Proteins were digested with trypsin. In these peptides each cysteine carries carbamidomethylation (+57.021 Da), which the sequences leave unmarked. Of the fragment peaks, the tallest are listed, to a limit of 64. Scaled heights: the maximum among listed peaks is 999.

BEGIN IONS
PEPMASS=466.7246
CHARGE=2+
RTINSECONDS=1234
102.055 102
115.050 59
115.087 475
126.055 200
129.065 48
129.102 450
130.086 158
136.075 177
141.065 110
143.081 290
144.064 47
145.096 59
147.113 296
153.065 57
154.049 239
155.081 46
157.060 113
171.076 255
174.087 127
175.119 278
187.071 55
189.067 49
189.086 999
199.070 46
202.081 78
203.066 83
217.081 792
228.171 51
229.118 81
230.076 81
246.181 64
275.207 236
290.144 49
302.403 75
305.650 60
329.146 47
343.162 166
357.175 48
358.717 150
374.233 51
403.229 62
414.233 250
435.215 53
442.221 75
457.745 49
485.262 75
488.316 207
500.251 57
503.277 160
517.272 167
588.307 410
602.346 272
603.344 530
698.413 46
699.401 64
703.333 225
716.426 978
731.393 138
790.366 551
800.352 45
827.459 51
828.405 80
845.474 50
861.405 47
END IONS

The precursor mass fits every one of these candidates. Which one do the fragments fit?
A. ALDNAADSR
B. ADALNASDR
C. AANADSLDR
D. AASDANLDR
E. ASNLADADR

D; AASDANLDR. The b and y ion matches total 2 for A, 4 for B, 6 for C, 9 for D and 3 for E.

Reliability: almost certain, 99%
Peak labels: 790.37 is y7, 115.09 is a2, 588.31 is y5, 143.08 is b2, 175.12 is y1, 703.33 is y6, 517.27 is y4, 343.16 is y6-H2O²⁺, 403.23 is y3, 290.14 is y2, 861.41 is y8